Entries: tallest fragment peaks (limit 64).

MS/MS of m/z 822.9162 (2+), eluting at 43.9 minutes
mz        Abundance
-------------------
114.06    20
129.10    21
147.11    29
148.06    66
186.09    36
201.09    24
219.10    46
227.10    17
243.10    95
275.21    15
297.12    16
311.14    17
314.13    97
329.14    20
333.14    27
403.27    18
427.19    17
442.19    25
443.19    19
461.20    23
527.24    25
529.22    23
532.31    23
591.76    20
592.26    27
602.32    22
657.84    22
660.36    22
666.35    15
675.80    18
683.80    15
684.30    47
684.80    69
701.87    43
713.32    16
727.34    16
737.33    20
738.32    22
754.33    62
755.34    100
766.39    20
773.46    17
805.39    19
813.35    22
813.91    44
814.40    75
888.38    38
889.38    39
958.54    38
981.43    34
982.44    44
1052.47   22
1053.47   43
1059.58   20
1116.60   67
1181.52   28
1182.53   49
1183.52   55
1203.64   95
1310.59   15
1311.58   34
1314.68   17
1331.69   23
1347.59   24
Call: (+42.01)-AEAQSGTGQLQEQKK - firm
PTMs: acetylation on the N-terminus
Theoretical neutral mass: 1643.8115 Da
Mass error: +3.9 ppm
Intensity explained: 46%
Protein: AP-4 complex accessory subunit RUSC1 (RUSC1, Q9BVN2)
Location: 471-485
Residues the ladder does not order: G8-Q9
Identified fragments:
b1 114.06
y1-H2O 129.10
y1 147.11
GQ internal 186.09
EA internal 201.09
b2 243.10
y2 275.21
EAQ-H2O internal 311.14
b3 314.13
EAQ internal 329.14
y3 403.27
b4 442.19
b5 529.22
y4 532.31
y11(2+) 602.32
y12-NH3(2+) 657.84
y5 660.36
y12(2+) 666.35
y13(2+) 701.87
y14(2+) 766.39
y6 773.46
prec-H2O(2+) 813.91
prec-NH3(2+) 814.40
y8 958.54
y9 1059.58
y10 1116.60
y11 1203.64
y12-NH3 1314.68
y12 1331.69

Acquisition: Biological source: Homo sapiens. Sample conditions: material: glioblastoma cell line cells. Fragmentation | HCD.